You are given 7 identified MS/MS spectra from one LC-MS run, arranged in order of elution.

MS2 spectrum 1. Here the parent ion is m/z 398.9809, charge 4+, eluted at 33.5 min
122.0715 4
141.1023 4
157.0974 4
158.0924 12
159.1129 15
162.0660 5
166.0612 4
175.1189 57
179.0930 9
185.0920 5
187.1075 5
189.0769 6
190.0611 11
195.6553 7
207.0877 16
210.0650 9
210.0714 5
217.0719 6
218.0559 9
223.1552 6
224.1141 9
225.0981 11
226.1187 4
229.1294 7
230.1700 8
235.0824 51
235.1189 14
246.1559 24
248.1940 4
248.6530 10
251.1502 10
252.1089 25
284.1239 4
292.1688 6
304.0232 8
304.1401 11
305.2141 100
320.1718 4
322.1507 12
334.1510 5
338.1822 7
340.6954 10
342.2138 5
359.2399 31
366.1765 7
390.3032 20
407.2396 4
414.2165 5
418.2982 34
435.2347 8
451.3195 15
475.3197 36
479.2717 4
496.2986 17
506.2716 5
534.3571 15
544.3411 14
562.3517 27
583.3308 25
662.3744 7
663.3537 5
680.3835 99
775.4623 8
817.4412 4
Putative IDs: {"[TMTpro]-LGSVNHPSHLAR isolated at M+1": "99%"}
Matched intensity: 79%
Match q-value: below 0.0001
Explained peaks: whole tag = 305.2141, y6 = 680.3835, y1 = 175.1189, b2 = 475.3197, b1 = 418.2982, y3 = 359.2399, b3 = 562.3517, int(NH) = 252.1089, y5 = 583.3308, y2 = 246.1559, a1 = 390.3032, y4 = 496.2986, int(SH-H2O) = 207.0877, a3 = 534.3571, int(SV-CO) = 159.1129, b3-H2O = 544.3411, int(HP) = 235.1189, int(HPS) = 322.1507, y1-NH3 = 158.0924, int(HPS-H2O) = 304.1401, int(SH) = 225.0981, y4++ = 248.6530, int(HL) = 251.1502, y6++ = 340.6954, int(NH-CO) = 224.1141, b5 = 775.4623, int(PSHL) = 435.2347, y2-NH3 = 229.1294, int(SHL) = 338.1822, y6-H2O = 662.3744, y5++ = 292.1688, int(HL-CO) = 223.1552, y6-NH3 = 663.3537, int(PSHLA) = 506.2716, int(SV) = 187.1075, int(PS) = 185.0920, y3-NH3 = 342.2138, y4-NH3 = 479.2717, int(PS-CO) = 157.0974, int(SHL-H2O) = 320.1718, y7 = 817.4412

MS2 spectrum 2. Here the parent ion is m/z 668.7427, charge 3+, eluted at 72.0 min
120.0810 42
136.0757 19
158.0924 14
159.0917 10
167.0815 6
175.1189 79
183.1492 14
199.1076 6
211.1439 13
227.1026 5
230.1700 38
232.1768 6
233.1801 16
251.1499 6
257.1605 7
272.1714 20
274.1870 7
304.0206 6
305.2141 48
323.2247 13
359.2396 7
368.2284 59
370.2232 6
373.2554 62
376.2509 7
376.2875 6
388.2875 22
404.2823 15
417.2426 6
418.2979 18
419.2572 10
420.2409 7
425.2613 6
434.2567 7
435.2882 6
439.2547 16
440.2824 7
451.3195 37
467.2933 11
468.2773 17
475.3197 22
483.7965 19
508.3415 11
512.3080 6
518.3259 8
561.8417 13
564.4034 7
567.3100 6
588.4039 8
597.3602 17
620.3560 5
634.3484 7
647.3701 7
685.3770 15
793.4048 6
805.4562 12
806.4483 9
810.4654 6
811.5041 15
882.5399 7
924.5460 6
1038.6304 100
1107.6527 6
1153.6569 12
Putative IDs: {"[TMTpro]-NK[TMTpro]N[Deamidated]GVAPIIDVVR": "99%"}
Matched intensity: 42%
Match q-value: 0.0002
Explained peaks: y10 = 1038.6304, y1 = 175.1189, y3 = 373.2554, whole tag = 305.2141, b3++ = 483.7965, b6++ = 597.3602, int(PIID) = 439.2547, y7 = 811.5041, y1-NH3 = 158.0924, b5++ = 561.8417, y11 = 1153.6569, b1 = 419.2572, y8 = 882.5399, y2-NH3 = 257.1605, y2 = 274.1870, b4++ = 512.3080

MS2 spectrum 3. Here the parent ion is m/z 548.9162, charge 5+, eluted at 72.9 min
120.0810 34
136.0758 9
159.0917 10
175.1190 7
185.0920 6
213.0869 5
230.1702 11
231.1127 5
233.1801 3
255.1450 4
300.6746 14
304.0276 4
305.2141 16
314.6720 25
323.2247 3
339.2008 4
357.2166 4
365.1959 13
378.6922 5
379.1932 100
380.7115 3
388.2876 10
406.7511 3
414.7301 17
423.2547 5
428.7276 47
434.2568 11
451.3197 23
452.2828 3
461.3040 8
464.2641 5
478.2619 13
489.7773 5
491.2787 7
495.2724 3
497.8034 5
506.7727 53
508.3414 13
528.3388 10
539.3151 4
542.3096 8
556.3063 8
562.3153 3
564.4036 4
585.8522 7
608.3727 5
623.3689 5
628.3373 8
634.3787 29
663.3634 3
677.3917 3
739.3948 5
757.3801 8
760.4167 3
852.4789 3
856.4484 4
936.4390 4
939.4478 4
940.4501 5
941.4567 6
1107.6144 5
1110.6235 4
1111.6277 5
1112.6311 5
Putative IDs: {"[TMTpro]-EGHEVVGVFTIPDK[TMTpro]DGK[TMTpro] isolated at M+1": "99%"}
Matched intensity: 67%
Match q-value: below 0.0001
Explained peaks: b4++ = 379.1932, b7++ = 506.7727, b5++ = 428.7276, imm(F) = 120.0810, y6++ = 634.3787, b3++ = 314.6720, y1 = 451.3197, whole tag = 305.2141, y2 = 508.3414, b6++ = 478.2619, b1 = 434.2568, y4++ = 528.3388, b8++ = 556.3063, b3 = 628.3373, b4 = 757.3801, y5++ = 585.8522, b2 = 491.2787, int(PD-CO) = 185.0920, int(PD) = 213.0869, y3 = 623.3689, y6+++ = 423.2547, b15-H2O++ = 1107.6144, b5 = 856.4484, int(DK[TMTpro]D) = 663.3634, int(PDK[TMTpro]D) = 760.4167

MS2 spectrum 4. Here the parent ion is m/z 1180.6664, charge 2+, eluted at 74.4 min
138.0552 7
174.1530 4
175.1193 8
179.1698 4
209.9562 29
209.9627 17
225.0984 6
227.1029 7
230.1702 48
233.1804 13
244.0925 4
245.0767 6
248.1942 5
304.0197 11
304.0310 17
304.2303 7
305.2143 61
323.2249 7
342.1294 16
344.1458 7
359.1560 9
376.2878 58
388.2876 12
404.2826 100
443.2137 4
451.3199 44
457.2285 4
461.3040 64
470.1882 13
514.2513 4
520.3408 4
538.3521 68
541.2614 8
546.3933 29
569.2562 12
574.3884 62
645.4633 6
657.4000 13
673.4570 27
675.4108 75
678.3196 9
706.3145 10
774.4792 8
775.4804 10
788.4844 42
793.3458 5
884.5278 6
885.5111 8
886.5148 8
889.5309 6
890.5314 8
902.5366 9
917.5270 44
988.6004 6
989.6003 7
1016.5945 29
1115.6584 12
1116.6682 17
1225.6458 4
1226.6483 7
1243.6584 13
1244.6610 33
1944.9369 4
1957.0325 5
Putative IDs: {"[TMTpro]-VGLVDEVVPEDQVHSK[TMTpro] isolated at M+2": "99%"}
Matched intensity: 81%
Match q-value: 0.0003
Explained peaks: b1 = 404.2826, y3 = 675.4108, y2 = 538.3521, b2 = 461.3040, b3 = 574.3884, whole tag = 305.2143, a1 = 376.2878, y1 = 451.3199, b6 = 917.5270, b5 = 788.4844, y8 M+1 = 1244.6610, b7 = 1016.5945, a3 = 546.3933, b4 = 673.4570, b8 M+1 = 1116.6682, int(PED) = 342.1294, y3-H2O = 657.4000, int(PEDQ) = 470.1882, y8 = 1243.6584, b8 = 1115.6584, int(PEDQV) = 569.2562, int(PEDQVH) = 706.3145, y4 M+1 = 775.4804, y5 = 902.5366, y5-NH3 M+1 = 886.5148, y4 = 774.4792, a6 M+1 = 890.5314, y5-NH3 = 885.5111, a7 M+1 = 989.6003, int(VDE) = 344.1458, int(PE) = 227.1029, y8-H2O M+1 = 1226.6483, int(DE) = 245.0767, int(HS) = 225.0984, a4 = 645.4633, a7 = 988.6004, y5-H2O = 884.5278, a6 = 889.5309, int(VDEV) = 443.2137, y2-H2O = 520.3408, int(DQ) = 244.0925, y8-H2O = 1225.6458, int(LVDE) = 457.2285

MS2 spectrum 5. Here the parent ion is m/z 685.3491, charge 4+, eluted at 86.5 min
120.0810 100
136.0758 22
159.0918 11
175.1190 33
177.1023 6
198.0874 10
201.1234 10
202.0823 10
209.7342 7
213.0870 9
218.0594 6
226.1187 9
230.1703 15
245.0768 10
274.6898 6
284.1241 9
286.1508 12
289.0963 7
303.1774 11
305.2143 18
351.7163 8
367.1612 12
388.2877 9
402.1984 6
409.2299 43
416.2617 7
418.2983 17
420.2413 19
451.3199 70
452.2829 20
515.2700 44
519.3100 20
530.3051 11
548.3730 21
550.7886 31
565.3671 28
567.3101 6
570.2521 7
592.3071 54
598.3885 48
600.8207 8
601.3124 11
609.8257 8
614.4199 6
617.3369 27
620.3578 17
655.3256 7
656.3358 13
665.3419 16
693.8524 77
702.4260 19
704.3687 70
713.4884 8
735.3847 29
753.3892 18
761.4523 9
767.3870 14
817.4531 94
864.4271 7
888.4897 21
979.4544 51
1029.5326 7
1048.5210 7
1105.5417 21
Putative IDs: {"[TMTpro]-FLHDPDATQGFVGC[Carbamidomethyl]ALSSNIQR isolated at M+1": "99%"}
Matched intensity: 64%
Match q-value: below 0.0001
Explained peaks: imm(F) = 120.0810, b4 = 817.4531, b10++ = 693.8524, y6 = 704.3687, b8-H2O++ = 592.3071, b6++ = 515.2700, b4++ = 409.2299, y1 = 175.1190, b7++ = 550.7886, b2 = 565.3671, y5 = 617.3369, y8 = 888.4897, y10 = 1105.5417, b1 = 452.2829, b3 = 702.4260, whole tag = 305.2143, b9++ = 665.3419, b11++ = 767.3870, b9-H2O++ = 656.3358, y2-NH3 = 286.1508, b8++ = 601.3124, y2 = 303.1774, y4 = 530.3051, int(LS) = 201.1234, int(SN) = 202.0823, int(DP) = 213.0870, int(PDA) = 284.1241, b3++ = 351.7163, y3 = 416.2617, int(GC[Carbamidomethyl]A) = 289.0963, b6 = 1029.5326, int(PDATQG) = 570.2521, y9 = 1048.5210, int(GC[Carbamidomethyl]) = 218.0594, int(LSSN) = 402.1984

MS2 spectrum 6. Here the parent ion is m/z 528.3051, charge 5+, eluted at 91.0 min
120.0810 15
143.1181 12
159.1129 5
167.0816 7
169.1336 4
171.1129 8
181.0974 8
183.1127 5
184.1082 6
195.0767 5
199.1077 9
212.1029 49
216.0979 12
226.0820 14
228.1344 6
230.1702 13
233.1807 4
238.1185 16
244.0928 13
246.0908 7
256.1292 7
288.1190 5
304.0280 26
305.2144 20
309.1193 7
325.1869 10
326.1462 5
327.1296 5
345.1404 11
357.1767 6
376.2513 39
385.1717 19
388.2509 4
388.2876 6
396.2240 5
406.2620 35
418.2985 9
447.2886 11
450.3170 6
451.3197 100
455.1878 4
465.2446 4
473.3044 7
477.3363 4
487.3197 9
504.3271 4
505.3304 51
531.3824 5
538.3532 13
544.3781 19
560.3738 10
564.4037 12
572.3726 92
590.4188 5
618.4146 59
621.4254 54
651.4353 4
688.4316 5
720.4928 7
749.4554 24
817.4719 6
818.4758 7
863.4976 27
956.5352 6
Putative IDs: {"[TMTpro]-TVLMNPNIASVQTNEVGLK[TMTpro] isolated at M+1": "98%"}
Matched intensity: 45%
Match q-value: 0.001
Explained peaks: y1 = 451.3197, b3 = 618.4146, y3 = 621.4254, b2 = 505.3304, b1 = 406.2620, b5 = 863.4976, b4 = 749.4554, whole tag = 305.2144, y2 = 564.4037, int(TNE) = 345.1404, int(PNI) = 325.1869, b2-H2O = 487.3197, y4 = 720.4928, int(PNIA) = 396.2240, a3 = 590.4188, int(NPN) = 326.1462, int(TNE-H2O) = 327.1296, a2 = 477.3363

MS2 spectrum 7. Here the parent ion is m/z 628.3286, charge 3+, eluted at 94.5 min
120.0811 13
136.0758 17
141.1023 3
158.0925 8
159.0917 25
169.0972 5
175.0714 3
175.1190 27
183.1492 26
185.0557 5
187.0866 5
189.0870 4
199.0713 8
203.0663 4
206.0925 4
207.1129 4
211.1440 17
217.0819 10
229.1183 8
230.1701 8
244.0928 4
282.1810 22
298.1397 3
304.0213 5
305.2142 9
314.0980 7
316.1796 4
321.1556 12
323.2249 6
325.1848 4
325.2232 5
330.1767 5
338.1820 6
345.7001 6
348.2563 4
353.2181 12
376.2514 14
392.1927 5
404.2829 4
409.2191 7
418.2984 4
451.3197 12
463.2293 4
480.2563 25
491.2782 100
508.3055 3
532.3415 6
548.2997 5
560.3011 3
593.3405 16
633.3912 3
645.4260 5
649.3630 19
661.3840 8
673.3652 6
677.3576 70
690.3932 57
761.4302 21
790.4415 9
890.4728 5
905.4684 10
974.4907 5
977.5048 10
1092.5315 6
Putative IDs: {"[TMTpro]-ADWLDSEAPLAAYR isolated at M+1": "99%"}
Matched intensity: 83%
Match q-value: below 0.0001
Explained peaks: b2 = 491.2782, b3 = 677.3576, y6 = 690.3932, y1 = 175.1190, int(PL-CO) = 183.1492, y4 = 480.2563, imm(W) = 159.0917, int(APL) = 282.1810, y7 = 761.4302, a3 = 649.3630, int(PL) = 211.1440, imm(Y) = 136.0758, y5 = 593.3405, b1 = 376.2514, int(APLA) = 353.2181, y2-NH3 = 321.1556, b5 = 905.4684, y9 = 977.5048, int(SE) = 217.0819, b4 = 790.4415, whole tag = 305.2142, int(LD) = 229.1183, int(SE-H2O) = 199.0713, y1-NH3 = 158.0925, y3 = 409.2191, y10 = 1092.5315, y2 = 338.1820, y6-NH3 = 673.3652, y6++ = 345.7001, int(DS-H2O) = 185.0557, y3-NH3 = 392.1927, b6-H2O = 974.4907, int(AP) = 169.0972, y8 = 890.4728, int(SE-CO) = 189.0870, a1 = 348.2563, int(DS) = 203.0663, y4-NH3 = 463.2293, int(AP-CO) = 141.1023, int(DS-CO) = 175.0714, int(EAP) = 298.1397

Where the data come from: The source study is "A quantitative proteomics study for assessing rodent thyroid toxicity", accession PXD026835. The biological material was derived from Rattus norvegicus. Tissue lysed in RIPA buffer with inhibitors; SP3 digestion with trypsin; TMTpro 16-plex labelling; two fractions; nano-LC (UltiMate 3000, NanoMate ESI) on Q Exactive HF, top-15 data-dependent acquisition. The proteins were cleaved with trypsin. The mass spectrometer used was Q Exactive HF, with HCD as the fragmentation method.